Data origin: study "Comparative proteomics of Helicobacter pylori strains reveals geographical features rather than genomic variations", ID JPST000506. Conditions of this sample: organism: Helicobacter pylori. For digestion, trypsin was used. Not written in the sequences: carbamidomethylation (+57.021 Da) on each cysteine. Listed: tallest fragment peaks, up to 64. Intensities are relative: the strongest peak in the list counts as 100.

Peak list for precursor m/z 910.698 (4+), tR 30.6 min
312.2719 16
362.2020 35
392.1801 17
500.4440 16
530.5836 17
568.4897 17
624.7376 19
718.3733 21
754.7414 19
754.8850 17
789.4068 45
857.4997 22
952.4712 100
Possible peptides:
1. IYDPSAGTGTLLMALAHQIGTDSCTLYAQDISQK (confidence 60%)
2. another sequence or form (confidence 40%)
Peak identities:
y8: 952.47
y7: 789.41
y3: 362.20
y6: 718.37
b3: 392.18